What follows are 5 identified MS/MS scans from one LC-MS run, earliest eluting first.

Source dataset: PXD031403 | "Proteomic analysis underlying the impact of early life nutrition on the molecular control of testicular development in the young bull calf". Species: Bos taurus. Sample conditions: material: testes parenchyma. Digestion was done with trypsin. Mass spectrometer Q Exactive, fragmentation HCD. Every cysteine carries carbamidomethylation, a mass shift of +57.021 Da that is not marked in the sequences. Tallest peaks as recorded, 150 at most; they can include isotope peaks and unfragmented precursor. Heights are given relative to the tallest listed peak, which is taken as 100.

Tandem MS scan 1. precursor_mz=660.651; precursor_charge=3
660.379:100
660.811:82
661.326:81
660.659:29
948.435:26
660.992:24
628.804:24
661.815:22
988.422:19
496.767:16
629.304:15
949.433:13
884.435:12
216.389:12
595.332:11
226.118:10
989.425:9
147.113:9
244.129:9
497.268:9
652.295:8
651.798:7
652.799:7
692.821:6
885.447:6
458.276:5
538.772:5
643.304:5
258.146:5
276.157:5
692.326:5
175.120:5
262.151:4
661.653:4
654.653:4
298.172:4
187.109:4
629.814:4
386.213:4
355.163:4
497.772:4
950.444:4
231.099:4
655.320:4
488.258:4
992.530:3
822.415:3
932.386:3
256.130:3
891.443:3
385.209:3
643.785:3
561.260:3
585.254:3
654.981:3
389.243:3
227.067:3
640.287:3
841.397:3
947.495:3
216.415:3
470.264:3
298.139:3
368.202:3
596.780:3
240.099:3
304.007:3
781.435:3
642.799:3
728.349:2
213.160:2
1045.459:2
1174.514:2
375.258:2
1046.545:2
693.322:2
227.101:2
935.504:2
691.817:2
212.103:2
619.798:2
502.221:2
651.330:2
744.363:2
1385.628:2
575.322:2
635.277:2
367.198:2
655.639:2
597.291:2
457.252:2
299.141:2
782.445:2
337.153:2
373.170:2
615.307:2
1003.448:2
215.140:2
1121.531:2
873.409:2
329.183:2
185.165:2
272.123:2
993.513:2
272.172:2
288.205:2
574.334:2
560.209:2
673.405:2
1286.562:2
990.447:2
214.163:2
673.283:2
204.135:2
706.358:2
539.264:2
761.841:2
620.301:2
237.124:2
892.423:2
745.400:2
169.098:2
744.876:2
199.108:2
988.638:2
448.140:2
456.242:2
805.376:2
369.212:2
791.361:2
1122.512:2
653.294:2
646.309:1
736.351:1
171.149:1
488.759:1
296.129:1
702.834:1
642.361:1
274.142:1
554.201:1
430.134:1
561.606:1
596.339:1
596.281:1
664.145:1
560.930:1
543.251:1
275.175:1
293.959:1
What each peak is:
175.120 y1 +R
272.172 y2 +P
458.276 y4 +SV
595.332 y5 +H
298.172 y5++
781.435 y7 +SV
992.530 y9 +PN
496.767 y9++
615.307 b5
744.363 b6 +E
873.409 b7 +E
988.422 b8 +D
543.251 b9++ +P
1286.562 b11 +NS
643.785 b11++
1385.628 b12 +V
761.841 b13++ +H
805.376 b14++ +S
488.258 y9-NH3++
597.291 b5-H2O
635.277 b11-NH3++
654.653 prec-H2O+++
660.659 prec+++
488.759 y9-NH3++ isotope
497.268 y9++ isotope
497.772 y9++ 2nd isotope
596.339 y5 isotope
660.992 prec+++ isotope
782.445 y7 isotope
989.425 b8 isotope
Peptide call: SRLEEEEDPNSVHSVPR - firm
Theoretical neutral mass: 1978.9344 Da
Cleavages seen: 12 of 16
Protein's organism: Bos taurus
Observed mass: 1978.931 Da

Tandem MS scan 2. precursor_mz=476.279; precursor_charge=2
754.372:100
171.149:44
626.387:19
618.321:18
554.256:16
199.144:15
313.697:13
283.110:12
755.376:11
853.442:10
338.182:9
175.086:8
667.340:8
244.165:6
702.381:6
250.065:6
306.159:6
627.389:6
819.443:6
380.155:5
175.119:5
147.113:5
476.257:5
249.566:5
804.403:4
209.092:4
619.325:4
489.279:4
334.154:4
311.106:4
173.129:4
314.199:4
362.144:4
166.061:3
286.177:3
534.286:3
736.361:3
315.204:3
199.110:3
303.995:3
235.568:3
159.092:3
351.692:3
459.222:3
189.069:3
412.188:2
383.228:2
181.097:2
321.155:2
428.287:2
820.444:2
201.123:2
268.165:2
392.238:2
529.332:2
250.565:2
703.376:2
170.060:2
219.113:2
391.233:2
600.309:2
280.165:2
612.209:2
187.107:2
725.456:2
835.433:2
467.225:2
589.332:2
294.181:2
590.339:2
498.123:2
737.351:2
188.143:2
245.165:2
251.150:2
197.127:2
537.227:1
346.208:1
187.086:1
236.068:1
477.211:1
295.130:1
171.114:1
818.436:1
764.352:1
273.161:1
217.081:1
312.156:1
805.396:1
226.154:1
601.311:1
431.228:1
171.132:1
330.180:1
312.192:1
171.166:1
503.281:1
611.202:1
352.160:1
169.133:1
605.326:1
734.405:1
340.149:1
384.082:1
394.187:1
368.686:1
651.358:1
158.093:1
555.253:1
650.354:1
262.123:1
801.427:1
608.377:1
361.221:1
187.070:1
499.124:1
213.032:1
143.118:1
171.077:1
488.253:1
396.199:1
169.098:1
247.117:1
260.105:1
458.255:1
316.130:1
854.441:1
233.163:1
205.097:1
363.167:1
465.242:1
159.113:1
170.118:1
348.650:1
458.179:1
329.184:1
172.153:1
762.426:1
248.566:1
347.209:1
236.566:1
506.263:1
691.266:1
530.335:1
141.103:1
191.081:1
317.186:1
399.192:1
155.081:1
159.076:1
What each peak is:
147.113 y1 +K
244.165 y2 +P
428.287 y4 +LA
529.332 y5 +T
626.387 y6 +P
313.697 y6++
725.456 y7 +V
226.154 y2-H2O
608.377 y6-H2O
209.092 b2-H2O
506.263 b5-H2O
199.110 a2
314.199 y6++ isotope
530.335 y5 isotope
627.389 y6 isotope
Peptide call: EPVPTLAPK - good
Theoretical neutral mass: 950.5437 Da
Cleavages seen: 6 of 8
Protein's organism: Bos taurus
Observed mass: 950.543 Da
Apparently also in the isolation window: VVSLSEYR, charge 2, m/z 476.76; its peaks: y1 175.119, b2 199.144, b3 286.177, y2 338.182, y3 467.225, y4 554.256, y5 667.340, y6 754.372, y7 853.442

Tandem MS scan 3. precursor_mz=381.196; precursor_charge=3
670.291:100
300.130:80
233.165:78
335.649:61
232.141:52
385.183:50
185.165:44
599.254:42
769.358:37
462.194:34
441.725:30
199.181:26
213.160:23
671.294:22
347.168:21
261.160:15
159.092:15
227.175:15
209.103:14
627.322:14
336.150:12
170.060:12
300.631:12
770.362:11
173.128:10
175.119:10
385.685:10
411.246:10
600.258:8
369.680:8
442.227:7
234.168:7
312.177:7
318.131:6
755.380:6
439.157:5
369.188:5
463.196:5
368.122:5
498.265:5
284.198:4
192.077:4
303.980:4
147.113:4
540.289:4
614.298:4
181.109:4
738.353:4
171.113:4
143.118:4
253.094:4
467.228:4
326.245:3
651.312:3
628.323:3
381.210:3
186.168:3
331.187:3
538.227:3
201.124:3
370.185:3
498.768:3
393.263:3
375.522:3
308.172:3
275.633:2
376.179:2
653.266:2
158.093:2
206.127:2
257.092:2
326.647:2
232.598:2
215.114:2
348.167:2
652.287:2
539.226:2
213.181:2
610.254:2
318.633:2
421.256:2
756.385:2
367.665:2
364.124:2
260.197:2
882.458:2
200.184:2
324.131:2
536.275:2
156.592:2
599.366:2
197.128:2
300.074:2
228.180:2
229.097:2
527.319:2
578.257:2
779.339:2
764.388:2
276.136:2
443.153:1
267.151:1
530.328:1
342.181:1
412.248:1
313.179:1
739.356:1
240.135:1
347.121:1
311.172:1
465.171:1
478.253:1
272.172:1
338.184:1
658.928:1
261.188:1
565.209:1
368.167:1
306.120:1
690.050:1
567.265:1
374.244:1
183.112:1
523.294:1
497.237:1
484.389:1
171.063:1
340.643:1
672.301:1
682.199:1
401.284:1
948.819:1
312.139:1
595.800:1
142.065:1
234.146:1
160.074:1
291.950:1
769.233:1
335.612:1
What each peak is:
175.119 y1 +R
312.177 y2 +H
156.592 y2++
411.246 y3 +V
206.127 y3++
540.289 y4 +E
627.322 y5 +S
755.380 y6 +Q
478.253 y8++ +SL
158.093 y1-NH3
738.353 y6-NH3
369.680 y6-NH3++
369.188 b3-H2O
375.522 prec-NH3+++
159.092 Imm-W
313.179 y2 isotope
370.185 y6-NH3++ isotope
412.248 y3 isotope
628.323 y5 isotope
739.356 y6-NH3 isotope
756.385 y6 isotope
Peptide call: WSLQSEVHR - good
Theoretical neutral mass: 1140.5676 Da
Cleavages seen: 7 of 8
Protein's organism: Bos taurus
Observed mass: 1140.566 Da
Apparently also in the isolation window: FLIVAHDDGR, charge 3, m/z 381.54; its peaks: y2 232.141, b2 261.160, y3 347.168, b3 374.244, y4 462.194, y5 599.254, y6 670.291, y7 769.358

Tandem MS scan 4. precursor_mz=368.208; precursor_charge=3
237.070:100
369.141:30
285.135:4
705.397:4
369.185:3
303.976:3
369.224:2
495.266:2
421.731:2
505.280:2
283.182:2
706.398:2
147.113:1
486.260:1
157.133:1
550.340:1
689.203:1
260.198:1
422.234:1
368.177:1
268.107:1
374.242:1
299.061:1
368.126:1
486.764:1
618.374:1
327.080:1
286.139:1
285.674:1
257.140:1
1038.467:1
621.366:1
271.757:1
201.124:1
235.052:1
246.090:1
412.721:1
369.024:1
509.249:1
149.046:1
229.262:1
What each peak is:
147.113 y1 +K
260.198 y2 +L
374.242 y3 +N
505.280 y4 +M
705.397 y6 +SL
421.731 y7++ +H
495.266 y8++ +F
412.721 y7-H2O++
486.260 y8-H2O++
422.234 y7++ isotope
486.764 y8-H2O++ isotope
706.398 y6 isotope
Peptide call: LFHSLMNLK - good
Theoretical neutral mass: 1101.6005 Da
Cleavages seen: 7 of 8
Protein's organism: Bos taurus
Observed mass: 1101.602 Da

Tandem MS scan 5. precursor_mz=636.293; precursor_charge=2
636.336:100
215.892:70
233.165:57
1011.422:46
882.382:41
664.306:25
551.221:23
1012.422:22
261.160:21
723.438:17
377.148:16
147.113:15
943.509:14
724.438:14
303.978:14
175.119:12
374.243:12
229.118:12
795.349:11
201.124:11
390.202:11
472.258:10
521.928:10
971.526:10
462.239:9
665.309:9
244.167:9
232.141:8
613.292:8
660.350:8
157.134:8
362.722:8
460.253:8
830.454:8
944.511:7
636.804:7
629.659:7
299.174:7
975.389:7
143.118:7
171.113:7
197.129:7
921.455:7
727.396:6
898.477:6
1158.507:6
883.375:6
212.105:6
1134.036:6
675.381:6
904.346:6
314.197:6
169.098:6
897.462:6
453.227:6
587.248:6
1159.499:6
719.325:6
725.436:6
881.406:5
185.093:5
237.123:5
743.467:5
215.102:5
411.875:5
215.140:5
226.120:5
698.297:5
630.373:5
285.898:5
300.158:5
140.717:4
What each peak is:
175.119 y1 +R
551.221 y4 +SEC
664.306 y5 +L
795.349 y6 +M
882.382 y7 +S
1011.422 y8 +E
261.160 b2 +LF
390.202 b3 +E
233.165 a2
665.309 y5 isotope
1012.422 y8 isotope
Peptide call: LFESMLSECR - firm
Theoretical neutral mass: 1270.5686 Da
Cleavages seen: 6 of 9
Protein's organism: Bos taurus
Observed mass: 1270.571 Da